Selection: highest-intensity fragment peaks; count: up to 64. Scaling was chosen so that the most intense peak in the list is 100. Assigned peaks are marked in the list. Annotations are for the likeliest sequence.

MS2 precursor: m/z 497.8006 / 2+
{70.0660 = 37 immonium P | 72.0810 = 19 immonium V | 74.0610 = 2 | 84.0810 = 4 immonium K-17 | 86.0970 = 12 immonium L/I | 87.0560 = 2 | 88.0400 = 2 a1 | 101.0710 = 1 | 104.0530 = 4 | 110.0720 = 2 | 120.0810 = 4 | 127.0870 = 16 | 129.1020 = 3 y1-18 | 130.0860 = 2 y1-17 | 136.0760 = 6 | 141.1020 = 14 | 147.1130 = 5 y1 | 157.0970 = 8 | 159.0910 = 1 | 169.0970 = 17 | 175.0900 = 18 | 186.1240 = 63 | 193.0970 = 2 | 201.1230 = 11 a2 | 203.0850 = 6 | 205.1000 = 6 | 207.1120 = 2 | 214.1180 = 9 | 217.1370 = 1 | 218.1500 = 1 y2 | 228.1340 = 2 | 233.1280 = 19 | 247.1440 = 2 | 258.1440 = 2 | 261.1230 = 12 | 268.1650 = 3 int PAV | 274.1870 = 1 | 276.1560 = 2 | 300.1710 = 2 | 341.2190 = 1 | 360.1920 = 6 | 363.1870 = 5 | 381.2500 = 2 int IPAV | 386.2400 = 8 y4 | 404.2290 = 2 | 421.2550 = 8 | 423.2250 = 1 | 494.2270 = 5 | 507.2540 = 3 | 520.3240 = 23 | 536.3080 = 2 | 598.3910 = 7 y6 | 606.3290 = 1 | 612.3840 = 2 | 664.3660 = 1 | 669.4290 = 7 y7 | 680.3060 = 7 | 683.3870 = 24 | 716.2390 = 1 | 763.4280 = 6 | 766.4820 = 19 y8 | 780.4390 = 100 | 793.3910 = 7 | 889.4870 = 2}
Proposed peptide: DIPAVLPAAK
Match confidence: 0.99
Alternative assignments: n/a
Precursor mass error: +0.8 ppm | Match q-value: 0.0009 | Protein: Protein YIPF3 (Yipf3, Q6TUD4) | Position in protein: 318-327 | Species: Rattus norvegicus | Observed mass: 993.587 Da | Order not fixed by the main ion series: D1-I2, V5-L6, P7-A8
Further peaks fit a co-eluting peptide: NVPYVFVR, charge 2, m/z 497.28; its peaks: b2 214.1180, y2 274.1870, y3 421.2550, y4 520.3240, y5 683.3870, y6 780.4390

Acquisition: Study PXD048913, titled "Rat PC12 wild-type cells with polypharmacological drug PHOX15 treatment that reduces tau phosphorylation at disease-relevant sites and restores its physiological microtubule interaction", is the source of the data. Source species: Rattus norvegicus. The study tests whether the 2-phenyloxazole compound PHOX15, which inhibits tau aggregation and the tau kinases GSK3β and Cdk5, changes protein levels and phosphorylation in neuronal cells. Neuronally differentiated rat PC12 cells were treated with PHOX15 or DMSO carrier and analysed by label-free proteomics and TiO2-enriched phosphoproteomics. The sample was digested using trypsin. The instrument used was Q Exactive.